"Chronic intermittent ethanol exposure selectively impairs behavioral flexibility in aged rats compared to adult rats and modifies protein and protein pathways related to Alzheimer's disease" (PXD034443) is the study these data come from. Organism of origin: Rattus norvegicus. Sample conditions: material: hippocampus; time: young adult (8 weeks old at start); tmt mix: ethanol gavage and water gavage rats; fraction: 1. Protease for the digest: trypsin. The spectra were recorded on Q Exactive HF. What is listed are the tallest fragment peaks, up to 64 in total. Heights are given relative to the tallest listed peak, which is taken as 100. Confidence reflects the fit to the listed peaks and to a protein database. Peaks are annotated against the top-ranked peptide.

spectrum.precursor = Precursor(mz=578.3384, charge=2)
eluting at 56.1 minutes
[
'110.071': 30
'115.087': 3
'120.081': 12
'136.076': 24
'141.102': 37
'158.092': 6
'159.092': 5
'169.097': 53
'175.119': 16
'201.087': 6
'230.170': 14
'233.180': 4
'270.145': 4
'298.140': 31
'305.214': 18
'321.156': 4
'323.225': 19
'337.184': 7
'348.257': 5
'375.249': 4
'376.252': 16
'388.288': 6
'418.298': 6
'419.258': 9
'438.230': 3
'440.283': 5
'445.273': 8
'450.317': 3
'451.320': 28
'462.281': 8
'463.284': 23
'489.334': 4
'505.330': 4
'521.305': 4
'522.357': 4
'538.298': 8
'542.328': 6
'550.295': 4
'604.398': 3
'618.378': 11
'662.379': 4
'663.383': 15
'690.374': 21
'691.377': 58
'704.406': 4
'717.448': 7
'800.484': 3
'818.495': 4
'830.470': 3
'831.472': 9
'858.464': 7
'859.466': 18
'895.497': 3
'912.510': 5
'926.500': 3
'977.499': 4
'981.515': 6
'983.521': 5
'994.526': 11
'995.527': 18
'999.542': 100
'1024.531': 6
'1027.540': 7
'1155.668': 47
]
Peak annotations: [(175.119, "y1+ +R"), (538.298, "y4+ +SLY"), (376.252, "b1+ +[+304.2071]-A"), (489.334, "b2+ +L"), (618.378, "b3+ +E"), (818.495, "b5+ +SL"), (158.092, "y1-NH3+"), (321.156, "y2-NH3+"), (800.484, "b5-H2O+"), (348.257, "a1+"), (1155.668, "prec+"), (136.076, "Y immonium"), (305.214, "cleaved tag")]
Candidates, best first:
- [+304.2071]-ALESLYR [probable, 85%]
- none of these [outside chance, 15%]
Elemental formula: C46[13C]7H87N11[15N]2O15 | Theoretical neutral mass: 1154.6620 Da | Precursor error: +0.2 ppm | Intensity explained: 20% | Backbone bonds with an ion: 5 of 6